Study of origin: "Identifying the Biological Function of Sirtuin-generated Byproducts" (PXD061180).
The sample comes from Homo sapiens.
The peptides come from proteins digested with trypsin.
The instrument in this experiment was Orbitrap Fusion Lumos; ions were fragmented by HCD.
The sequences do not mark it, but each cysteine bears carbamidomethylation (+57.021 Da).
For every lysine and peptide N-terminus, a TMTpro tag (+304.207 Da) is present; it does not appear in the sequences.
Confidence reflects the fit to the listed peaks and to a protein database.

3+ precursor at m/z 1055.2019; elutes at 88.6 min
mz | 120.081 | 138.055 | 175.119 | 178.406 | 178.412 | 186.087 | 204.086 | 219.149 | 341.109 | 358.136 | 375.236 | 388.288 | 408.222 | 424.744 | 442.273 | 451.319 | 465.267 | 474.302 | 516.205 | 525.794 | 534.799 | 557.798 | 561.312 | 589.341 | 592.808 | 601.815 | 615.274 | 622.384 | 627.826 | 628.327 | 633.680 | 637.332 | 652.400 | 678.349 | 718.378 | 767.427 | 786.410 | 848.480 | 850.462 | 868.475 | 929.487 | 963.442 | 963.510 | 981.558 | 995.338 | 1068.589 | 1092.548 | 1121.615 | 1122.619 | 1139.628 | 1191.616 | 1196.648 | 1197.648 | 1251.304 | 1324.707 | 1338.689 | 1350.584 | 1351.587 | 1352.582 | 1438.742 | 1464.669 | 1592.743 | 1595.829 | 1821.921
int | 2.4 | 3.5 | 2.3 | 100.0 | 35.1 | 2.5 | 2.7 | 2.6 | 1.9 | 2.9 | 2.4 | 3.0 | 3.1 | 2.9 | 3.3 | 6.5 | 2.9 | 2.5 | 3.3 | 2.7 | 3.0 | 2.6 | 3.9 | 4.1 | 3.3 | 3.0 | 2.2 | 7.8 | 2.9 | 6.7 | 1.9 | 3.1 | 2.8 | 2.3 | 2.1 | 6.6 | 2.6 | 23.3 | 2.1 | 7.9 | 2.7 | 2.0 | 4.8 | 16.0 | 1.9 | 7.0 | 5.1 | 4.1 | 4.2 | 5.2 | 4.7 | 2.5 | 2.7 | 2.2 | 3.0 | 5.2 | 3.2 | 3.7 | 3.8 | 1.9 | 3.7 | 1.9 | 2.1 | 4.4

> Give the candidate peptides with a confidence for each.
FTVDTISAGQGDVMVFVEDPEGNK [90%]

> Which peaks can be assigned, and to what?
mz,ion
120.081,imm(F)
358.136,internal-GQGD
424.744,y5++
451.319,y1
622.384,y3
652.400,b3
767.427,b4
848.480,y5
850.462,b5-H2O
868.475,b5
963.510,y6
981.558,b6
1068.589,b7
1092.548,y7
1121.615,b8-H2O
1122.619,b8-H2O 13C
1139.628,b8
1191.616,y8
1196.648,b9
1197.648,b9 13C
1324.707,b10
1338.689,y9
1595.829,b13

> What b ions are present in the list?
b3, b4, b5, b6, b7, b8, b9, b10 and b13.

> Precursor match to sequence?
Referenced to the computed m/z of 1055.2086, the error is -6.4 ppm.